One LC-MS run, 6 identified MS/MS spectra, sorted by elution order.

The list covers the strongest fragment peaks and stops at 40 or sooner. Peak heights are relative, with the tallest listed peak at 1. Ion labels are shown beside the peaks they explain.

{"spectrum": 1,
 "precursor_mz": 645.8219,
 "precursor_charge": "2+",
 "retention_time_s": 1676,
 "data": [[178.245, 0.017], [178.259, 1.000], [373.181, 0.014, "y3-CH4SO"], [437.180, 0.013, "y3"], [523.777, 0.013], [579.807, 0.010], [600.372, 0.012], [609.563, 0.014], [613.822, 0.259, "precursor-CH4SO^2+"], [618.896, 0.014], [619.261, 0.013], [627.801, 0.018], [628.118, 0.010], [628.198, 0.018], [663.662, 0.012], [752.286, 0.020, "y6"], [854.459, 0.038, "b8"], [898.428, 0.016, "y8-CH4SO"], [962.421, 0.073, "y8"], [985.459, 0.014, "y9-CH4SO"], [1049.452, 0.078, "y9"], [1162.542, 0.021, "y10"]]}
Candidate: KLSPLGEEM[+15.9949]RD [0.90]
Modified residues: oxidation on M9 | Calculated monoisotopic mass: 1289.6286 Da | Bond coverage: 5 of 10 | Protein match: Apolipoprotein A-I (APOA1, P02647) | Measured neutral mass: 1289.629 Da

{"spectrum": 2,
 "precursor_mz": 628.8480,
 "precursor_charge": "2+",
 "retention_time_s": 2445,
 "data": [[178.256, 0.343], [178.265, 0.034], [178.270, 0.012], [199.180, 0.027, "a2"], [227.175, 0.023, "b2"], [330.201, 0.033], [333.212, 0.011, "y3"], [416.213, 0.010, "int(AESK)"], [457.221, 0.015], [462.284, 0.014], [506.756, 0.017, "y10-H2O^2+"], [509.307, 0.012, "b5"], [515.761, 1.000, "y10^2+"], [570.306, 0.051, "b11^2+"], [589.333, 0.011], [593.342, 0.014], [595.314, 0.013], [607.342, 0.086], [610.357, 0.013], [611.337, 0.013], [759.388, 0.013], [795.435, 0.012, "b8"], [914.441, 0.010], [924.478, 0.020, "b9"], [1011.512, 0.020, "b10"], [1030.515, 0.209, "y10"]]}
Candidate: LIPNASQAESKV [0.99]
Modified residues: none | Calculated monoisotopic mass: 1255.6772 Da | Bond coverage: 6 of 11 | Protein match: 14-3-3 protein zeta/delta (YWHAZ, P63104) | Measured neutral mass: 1255.681 Da

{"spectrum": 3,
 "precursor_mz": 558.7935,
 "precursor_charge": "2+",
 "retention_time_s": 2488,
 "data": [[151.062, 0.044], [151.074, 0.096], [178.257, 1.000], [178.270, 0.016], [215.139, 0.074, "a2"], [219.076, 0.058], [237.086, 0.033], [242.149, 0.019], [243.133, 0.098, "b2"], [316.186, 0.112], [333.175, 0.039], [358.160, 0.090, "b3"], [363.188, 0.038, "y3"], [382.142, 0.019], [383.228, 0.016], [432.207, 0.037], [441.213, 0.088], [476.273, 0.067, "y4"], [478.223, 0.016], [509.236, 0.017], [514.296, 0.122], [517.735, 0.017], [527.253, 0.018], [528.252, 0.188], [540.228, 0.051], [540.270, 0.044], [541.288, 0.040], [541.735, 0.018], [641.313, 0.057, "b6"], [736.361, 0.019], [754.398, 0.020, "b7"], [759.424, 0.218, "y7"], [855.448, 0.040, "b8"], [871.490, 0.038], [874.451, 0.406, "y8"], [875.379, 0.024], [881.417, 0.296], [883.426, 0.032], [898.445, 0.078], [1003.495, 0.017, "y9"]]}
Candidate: LEDPSVLTKD [0.99]
Modified residues: none | Calculated monoisotopic mass: 1115.5710 Da | Bond coverage: 6 of 9 | Protein match: Lamina-associated polypeptide 2, isoform alpha (TMPO, P42166) | Measured neutral mass: 1115.572 Da

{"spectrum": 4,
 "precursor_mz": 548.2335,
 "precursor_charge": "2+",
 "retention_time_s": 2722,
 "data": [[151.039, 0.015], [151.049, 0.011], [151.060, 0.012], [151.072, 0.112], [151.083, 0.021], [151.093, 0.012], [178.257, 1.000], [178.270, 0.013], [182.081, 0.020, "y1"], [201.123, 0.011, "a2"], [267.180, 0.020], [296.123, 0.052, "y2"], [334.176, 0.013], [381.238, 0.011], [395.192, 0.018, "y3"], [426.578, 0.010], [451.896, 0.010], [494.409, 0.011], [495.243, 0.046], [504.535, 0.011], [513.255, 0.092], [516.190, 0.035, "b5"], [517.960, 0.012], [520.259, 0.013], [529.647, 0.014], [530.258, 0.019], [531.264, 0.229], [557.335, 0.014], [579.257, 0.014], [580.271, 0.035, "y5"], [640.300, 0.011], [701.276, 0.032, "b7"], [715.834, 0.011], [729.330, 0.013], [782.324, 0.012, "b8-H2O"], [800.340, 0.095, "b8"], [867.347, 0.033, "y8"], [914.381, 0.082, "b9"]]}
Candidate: DIDGDGQVNY [0.99]
Modified residues: none | Calculated monoisotopic mass: 1094.4516 Da | Bond coverage: 5 of 9 | Protein match: Calmodulin-1 (CALM1, P0DP23) | Measured neutral mass: 1094.452 Da

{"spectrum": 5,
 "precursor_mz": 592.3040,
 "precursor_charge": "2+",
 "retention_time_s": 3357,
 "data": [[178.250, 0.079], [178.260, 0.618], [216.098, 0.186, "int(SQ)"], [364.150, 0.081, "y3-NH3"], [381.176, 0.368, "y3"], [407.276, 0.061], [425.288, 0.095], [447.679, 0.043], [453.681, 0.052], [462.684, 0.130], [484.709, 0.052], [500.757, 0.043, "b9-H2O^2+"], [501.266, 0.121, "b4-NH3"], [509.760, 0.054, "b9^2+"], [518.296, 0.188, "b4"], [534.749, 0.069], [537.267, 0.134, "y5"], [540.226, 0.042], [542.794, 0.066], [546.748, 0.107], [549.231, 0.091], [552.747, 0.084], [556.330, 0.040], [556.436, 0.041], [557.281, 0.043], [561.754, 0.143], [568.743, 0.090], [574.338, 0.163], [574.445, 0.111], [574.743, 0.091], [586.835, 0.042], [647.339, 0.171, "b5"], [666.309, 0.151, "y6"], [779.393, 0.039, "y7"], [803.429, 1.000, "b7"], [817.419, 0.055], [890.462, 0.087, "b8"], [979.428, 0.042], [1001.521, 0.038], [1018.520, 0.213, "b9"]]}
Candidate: KEFIEGVSQF [0.99]
Modified residues: none | Calculated monoisotopic mass: 1182.5921 Da | Bond coverage: 6 of 9 | Protein match: Calcineurin subunit B type 1 (PPP3R1, P63098) | Measured neutral mass: 1182.593 Da

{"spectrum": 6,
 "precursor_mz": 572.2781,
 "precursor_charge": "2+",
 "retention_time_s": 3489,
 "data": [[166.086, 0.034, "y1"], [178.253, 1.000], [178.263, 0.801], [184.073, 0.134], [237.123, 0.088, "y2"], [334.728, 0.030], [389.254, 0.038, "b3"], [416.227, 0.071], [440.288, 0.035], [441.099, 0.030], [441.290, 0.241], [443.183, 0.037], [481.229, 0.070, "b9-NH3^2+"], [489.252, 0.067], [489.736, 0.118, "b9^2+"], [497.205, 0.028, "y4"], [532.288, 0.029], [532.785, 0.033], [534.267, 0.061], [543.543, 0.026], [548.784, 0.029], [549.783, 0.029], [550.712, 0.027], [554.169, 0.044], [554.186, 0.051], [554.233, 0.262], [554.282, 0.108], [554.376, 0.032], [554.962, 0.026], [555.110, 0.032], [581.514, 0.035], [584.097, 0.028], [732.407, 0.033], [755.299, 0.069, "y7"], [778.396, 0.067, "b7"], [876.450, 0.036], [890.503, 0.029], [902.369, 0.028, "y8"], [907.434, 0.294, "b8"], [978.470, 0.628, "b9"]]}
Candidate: KLFNGSMEAF [0.99]
Modified residues: none | Calculated monoisotopic mass: 1142.5430 Da | Bond coverage: 6 of 9 | Protein match: SLIT-ROBO Rho GTPase-activating protein 3 (SRGAP3, O43295) | Measured neutral mass: 1142.542 Da

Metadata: Sample source (organism): Homo sapiens. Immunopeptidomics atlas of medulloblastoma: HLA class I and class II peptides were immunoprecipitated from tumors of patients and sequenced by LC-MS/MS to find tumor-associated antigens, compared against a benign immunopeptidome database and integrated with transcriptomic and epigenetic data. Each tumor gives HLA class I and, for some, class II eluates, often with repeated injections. Recorded for this sample: material: brain tumor tissue; clinical group: medulloblastoma; extract: HLA class I immunoprecipitation (W6/32). Measurement was carried out with no protease digestion. Measured on Orbitrap Fusion Lumos (CID).